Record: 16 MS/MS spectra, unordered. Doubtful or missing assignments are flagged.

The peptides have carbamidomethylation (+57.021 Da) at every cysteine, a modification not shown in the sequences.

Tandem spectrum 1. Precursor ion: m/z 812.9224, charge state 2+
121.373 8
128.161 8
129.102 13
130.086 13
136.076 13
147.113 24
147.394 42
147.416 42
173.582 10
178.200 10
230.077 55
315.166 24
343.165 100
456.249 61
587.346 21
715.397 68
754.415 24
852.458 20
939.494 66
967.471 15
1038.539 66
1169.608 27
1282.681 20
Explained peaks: y1 +K = 147.113, y5 = 587.346, y7 +GA = 715.397, y8 +H = 852.458, y9 +S = 939.494, y10 +V = 1038.539, y11 +M = 1169.608, y12 +L = 1282.681, b2 +(carb)-EG = 230.077, b3 +L = 343.165, b4 +L = 456.249, b9 = 967.471, y1-H2O = 129.102, y1-NH3 = 130.086, a3 = 315.166
Sequence: (carb)-EGLLMVSHGAPTLEK, strong, 90%

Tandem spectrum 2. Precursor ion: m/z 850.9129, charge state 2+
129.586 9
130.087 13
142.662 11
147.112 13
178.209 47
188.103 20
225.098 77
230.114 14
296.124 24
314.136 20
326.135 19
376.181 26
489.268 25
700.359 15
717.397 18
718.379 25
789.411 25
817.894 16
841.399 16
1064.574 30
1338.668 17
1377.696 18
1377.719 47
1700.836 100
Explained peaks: y1 +K = 147.112, y3 +ND = 376.181, y4 +L = 489.268, y6 +TQ = 718.379, y7 +A = 789.411, y12 = 1338.668, b2 +HS = 225.098, y1-NH3 = 130.087, y6-H2O = 700.359, precursor-H2O^2 = 841.399
Sequence: HSHSFAMLATQLNDK selected as M+1, very strong, 99%

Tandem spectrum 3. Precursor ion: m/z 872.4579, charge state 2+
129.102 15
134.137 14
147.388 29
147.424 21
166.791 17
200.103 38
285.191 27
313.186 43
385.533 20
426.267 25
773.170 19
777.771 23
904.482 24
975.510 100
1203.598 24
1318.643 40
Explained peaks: y9 = 904.482, y10 +A = 975.510, y12 +EV = 1203.598, y13 +D = 1318.643, b2 +(carb)-VG = 200.103, b3 +L = 313.186, b4 +I = 426.267, y1-H2O = 129.102, a3 = 285.191
Sequence: (carb)-VGLIDEVASDKADAVAK, very weak, 35% / something else, moderate, 65%

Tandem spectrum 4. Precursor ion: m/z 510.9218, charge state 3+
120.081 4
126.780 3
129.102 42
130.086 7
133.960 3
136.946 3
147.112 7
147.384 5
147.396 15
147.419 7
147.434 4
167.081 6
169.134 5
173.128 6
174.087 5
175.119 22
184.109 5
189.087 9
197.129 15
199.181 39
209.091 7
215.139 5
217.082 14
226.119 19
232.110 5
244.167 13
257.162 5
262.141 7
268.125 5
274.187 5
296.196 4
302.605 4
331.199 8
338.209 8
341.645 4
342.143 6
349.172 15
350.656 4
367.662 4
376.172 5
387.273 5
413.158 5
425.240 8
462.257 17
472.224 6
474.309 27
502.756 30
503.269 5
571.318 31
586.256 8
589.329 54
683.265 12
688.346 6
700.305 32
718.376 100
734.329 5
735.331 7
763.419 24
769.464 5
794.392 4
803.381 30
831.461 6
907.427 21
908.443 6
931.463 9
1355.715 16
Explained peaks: y1 +R = 175.119, y2 +V = 274.187, y3 +L = 387.273, y4 +S = 474.309, y5 +D = 589.329, y6 +E = 718.376, y7 +I = 831.461, b4 = 472.224, b5 +N = 586.256, b6 +N = 700.305, b6^2 = 350.656, y2-NH3 = 257.162, y5-H2O = 571.318, b2-NH3 = 226.119, b6-H2O^2 = 341.645, b6-NH3^2 = 342.143
Sequence: KNNN(deam)NNIEDSLVR, weak, 45% / KNN(deam)NNNIEDSLVR, weak, 40% / KN(deam)NNNNIEDSLVR, very weak, 10%

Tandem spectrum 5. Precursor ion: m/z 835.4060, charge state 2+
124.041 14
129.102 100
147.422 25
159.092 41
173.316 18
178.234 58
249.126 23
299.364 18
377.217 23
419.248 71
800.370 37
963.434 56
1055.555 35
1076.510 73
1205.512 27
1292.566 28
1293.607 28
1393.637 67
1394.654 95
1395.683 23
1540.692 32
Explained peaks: y3 +LMR = 419.248, y6 +EHD = 800.370, y7 +Y = 963.434, y8 +L = 1076.510, y11 +TSE = 1393.637, y12 +F = 1540.692, b3 +KFT = 377.217
Sequence: KFTSELYEHDLMR selected as M+1, very strong, 99%

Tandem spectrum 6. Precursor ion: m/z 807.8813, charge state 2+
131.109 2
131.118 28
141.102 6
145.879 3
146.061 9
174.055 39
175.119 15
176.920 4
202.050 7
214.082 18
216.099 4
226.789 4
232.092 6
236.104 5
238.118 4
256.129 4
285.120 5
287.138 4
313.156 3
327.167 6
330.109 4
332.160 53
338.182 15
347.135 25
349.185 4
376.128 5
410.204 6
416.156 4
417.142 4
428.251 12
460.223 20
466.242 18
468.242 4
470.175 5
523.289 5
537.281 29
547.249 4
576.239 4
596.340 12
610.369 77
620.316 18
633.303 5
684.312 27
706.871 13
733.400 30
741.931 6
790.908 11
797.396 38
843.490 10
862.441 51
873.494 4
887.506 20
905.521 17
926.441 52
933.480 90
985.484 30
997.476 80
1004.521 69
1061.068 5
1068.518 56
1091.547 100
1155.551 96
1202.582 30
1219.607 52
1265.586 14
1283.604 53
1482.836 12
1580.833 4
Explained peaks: y1 +R = 175.119, y2 +Y = 338.182, y4 +GA = 466.242, y5 +A = 537.281, y6 +M(ox) = 684.312, y7 +L = 797.396, y8 +E = 926.441, y9 +A = 997.476, y10 +A = 1068.518, y11 +S = 1155.551, y12 +Q = 1283.604, b2 +IW(diox) = 332.160, b3 +Q = 460.223, b4 +S = 547.249, y6-CH4SO = 620.316, y7-CH4SO = 733.400, y8-CH4SO = 862.441, y9-CH4SO = 933.480, y10-CH4SO = 1004.521, y11-CH4SO = 1091.547, y12-CH4SO = 1219.607, y12-H2O = 1265.586, y12-H2O^2 = 633.303
Sequence: IW(diox)QSAAELM(ox)AGAYR, strong, 90%

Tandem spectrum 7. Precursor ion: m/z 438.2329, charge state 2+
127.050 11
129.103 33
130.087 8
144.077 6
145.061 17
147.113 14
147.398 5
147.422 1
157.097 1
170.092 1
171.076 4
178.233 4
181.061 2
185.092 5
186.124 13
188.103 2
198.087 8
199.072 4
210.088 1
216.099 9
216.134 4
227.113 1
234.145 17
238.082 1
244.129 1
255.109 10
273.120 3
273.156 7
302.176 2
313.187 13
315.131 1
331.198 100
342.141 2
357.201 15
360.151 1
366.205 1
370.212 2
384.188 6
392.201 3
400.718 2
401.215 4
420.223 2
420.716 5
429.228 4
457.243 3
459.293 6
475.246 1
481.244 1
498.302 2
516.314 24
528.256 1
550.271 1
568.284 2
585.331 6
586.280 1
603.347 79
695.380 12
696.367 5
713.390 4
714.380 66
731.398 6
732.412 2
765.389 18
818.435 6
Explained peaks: y1 +K = 147.113, y2 +S = 234.145, y3 +P = 331.198, y4 +K = 459.293, y5 +G = 516.314, y6 +S = 603.347, y6^2 = 302.176, y7 +Q = 731.398, y7^2 = 366.205, y8 +S = 818.435, b2 +GS = 145.061, b3 +Q = 273.120, b4 +S = 360.151, y1-H2O = 129.103, y1-NH3 = 130.087, y2-H2O = 216.134, y3-H2O = 313.187, y5-H2O = 498.302, y6-H2O = 585.331, y7-H2O = 713.390, y7-NH3 = 714.380, y7-H2O^2 = 357.201, y8-H2O^2 = 400.718, b2-H2O = 127.050, b3-H2O = 255.109, b4-H2O = 342.141, precursor-H2O^2 = 429.228, int. PS-CO = 157.097, int. PS = 185.092, int. GK = 186.124, int. SQ-CO = 188.103, int. SQ-H2O = 198.087, int. SQ = 216.099, int. SGK = 273.156, int. QSGK = 401.215
Sequence: GSQSGKPSK, very strong, 99%

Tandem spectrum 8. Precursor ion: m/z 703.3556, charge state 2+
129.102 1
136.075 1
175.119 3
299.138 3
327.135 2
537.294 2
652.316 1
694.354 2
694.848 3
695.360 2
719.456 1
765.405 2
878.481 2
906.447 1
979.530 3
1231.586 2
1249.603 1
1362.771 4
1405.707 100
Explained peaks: nothing assigned
Sequence: unknown

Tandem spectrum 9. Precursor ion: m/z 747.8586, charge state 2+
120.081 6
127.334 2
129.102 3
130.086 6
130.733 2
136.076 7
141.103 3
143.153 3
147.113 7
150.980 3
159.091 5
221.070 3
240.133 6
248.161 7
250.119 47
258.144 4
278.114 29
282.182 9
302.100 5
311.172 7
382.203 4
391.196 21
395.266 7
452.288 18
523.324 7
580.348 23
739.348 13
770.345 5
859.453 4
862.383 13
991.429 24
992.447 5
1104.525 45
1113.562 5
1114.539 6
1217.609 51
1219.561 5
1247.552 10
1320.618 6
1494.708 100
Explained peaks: y1 +K = 147.113, y2 +T = 248.161, y7 = 862.383, y8 +E = 991.429, y9 +L = 1104.525, y10 +L = 1217.609, b2 +NY = 278.114, b3 +L = 391.196, b6 +LED(na) = 770.345, b10 = 1247.552, y1-H2O = 129.102, y1-NH3 = 130.086, a2 = 250.119, a10 = 1219.561, precursor-NH3^2 = 739.348, precursor = 1494.708, imm. Y = 136.076
Sequence: NYLLEDYVSQTK with a sodium ion in place of a proton (+21.982 Da); the site is not settled, strong, 90%

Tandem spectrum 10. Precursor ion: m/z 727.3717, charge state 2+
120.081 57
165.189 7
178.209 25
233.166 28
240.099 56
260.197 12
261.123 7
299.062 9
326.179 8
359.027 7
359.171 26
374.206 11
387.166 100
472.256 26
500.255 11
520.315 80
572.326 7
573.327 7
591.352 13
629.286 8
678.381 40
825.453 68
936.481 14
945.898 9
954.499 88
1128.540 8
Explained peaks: y2 +LK = 260.197, y4 +PY = 520.315, y5 +A = 591.352, y6 +S = 678.381, y7 +F = 825.453, y8 +E = 954.499, b2 +(pyro)-EQ = 240.099, b3 +F = 387.166, b4 +I = 500.255, b5 +E = 629.286, y8-H2O = 936.481, a3 = 359.171, a4 = 472.256, int. PY = 261.123, int. PYL = 374.206, imm. F = 120.081
Sequence: (pyro)-EQFIEFSAPYLK, moderate, 75% / something else, very weak, 25%

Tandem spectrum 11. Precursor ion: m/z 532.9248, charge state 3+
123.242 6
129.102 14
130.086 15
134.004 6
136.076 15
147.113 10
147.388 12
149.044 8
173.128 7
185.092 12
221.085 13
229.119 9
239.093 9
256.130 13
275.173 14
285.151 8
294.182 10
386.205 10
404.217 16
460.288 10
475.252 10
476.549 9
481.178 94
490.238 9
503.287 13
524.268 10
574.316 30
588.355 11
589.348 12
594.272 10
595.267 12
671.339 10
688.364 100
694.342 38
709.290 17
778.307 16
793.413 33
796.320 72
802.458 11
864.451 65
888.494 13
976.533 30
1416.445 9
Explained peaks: y1 +K = 147.113, y2 +Q = 275.173, y3 +E = 404.217, y4 +V = 503.287, y5 +A = 574.316, y6 +N = 688.364, y8 +SI = 888.494, b4 = 481.178, b5 +L = 594.272, b6 +D = 709.290, b7 +S = 796.320, y1-H2O = 129.102, y1-NH3 = 130.086, y3-H2O = 386.205, y6-NH3 = 671.339, b7-H2O = 778.307, int. LD = 229.119
Sequence: HN(deam)NNLDSINAVEQK, weak, 40% / HNNN(deam)LDSINAVEQK, very weak, 35% / HNN(deam)NLDSINAVEQK, very weak, 20%

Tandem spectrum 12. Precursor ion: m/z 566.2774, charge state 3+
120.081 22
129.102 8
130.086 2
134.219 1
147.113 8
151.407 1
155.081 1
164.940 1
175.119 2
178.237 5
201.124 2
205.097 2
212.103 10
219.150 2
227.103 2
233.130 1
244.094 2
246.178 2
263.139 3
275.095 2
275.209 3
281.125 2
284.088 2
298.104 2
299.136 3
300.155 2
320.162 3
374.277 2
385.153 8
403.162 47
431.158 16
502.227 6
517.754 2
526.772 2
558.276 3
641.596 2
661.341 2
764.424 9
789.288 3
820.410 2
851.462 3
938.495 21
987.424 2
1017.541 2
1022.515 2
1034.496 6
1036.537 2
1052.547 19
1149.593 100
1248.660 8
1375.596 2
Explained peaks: y1 +K = 147.113, y2 +K = 275.209, y3 +V = 374.277, y6 +FNE = 764.424, y7 +S = 851.462, y8 +S = 938.495, y9 +N = 1052.547, y9^2 = 526.772, y10 +P = 1149.593, y11 +V = 1248.660, y1-H2O = 129.102, y1-NH3 = 130.086, b3-H2O = 284.088, b4-H2O = 431.158, int. GF = 205.097, int. PN = 212.103, int. NE = 244.094, int. PNS-H2O = 281.125, int. PNS = 299.136, imm. F = 120.081
Sequence: EN(deam)GFVPNSSFNEVKK, strong, 90%

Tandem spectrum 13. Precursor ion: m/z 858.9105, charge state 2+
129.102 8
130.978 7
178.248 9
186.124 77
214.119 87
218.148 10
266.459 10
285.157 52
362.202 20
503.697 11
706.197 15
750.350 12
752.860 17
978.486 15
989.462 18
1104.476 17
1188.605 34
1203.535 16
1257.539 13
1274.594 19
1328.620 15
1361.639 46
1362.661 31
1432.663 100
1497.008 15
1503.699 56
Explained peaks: y2 +AK = 218.148, y4 +GS = 362.202, y11 = 1104.476, y13 +AV = 1274.594, y14 +S = 1361.639, y15 +A = 1432.663, y16 +A = 1503.699, b2 +NV = 214.119, b3 +A = 285.157, b8 = 750.350, y1-H2O = 129.102, a2 = 186.124
Sequence: NVAASAVDQGSSFVGSAK + a sodium ion in place of a proton (+21.982 Da) (site open), weak, 40% / something else, weak, 60%

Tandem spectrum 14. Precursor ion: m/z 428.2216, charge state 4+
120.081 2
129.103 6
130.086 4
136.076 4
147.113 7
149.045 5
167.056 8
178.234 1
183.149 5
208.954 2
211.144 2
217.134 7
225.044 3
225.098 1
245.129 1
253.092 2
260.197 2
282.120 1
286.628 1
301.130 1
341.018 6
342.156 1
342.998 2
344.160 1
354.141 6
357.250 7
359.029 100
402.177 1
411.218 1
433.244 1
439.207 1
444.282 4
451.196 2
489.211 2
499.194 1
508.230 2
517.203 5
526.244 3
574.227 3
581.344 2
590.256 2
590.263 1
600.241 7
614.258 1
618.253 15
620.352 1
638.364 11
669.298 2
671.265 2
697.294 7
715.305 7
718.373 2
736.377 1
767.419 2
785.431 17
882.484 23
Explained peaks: y1 +K = 147.113, y2 +L = 260.197, y3 +P = 357.250, y4 +S = 444.282, y5 +H = 581.344, y6 +G = 638.364, y7 +F = 785.431, y8 +P = 882.484, b3 +TN(deam)H = 354.141, b4 +Y = 517.203, b5 +T = 618.253, b6 +P = 715.305, y1-H2O = 129.103, y1-NH3 = 130.086, y6-H2O = 620.352, y7-H2O = 767.419, b4-H2O = 499.194, b5-H2O = 600.241, b6-H2O = 697.294, a4 = 489.211, a5 = 590.256, int. PL-CO = 183.149, int. PL = 211.144, int. PF-CO = 217.134, int. HS = 225.098, int. PF = 245.129, int. N(deam)H = 253.092, int. GHS = 282.120, int. HY = 301.130, int. FGH = 342.156, int. HYT = 402.177, int. PFGH = 439.207, int. PFGHS = 526.244, imm. F = 120.081, imm. Y = 136.076
Sequence: TN(deam)HYTPLPFGHSPLK, strong, 95%

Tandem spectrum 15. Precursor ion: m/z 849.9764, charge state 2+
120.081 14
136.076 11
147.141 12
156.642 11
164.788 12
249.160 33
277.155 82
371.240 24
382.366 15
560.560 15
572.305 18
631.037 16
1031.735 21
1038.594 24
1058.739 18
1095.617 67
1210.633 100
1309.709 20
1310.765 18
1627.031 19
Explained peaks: y3 +PVR = 371.240, y9 = 1038.594, y10 +G = 1095.617, y11 +N(deam) = 1210.633, y12 +V = 1309.709, b2 +LY = 277.155, a2 = 249.160, imm. Y = 136.076
Sequence: LYIVN(deam)GPESQILPVR, moderate, 75% / something else, very weak, 25%

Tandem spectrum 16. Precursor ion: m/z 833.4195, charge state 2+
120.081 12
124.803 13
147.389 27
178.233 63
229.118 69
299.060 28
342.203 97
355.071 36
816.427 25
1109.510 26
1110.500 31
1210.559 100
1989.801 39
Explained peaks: y9 = 1109.510, y10 +T = 1210.559, b2 +DI = 229.118, b3 +I = 342.203
Sequence: DIILTTM(ox)QEQLMGR selected as M+1, weak, 60% / DIILTTMQEQLM(ox)GR selected as M+1, very weak, 25% / something else, very weak, 15%

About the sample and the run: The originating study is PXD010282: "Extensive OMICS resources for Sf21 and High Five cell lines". Species listed for the study: Spodoptera frugiperda and Trichoplusia ni. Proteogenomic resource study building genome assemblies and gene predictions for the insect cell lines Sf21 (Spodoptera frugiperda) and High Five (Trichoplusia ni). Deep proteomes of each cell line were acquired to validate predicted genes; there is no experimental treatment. Digestion of the proteins employed trypsin. Fragments with a clear isotope pattern were recalculated as singly charged ions.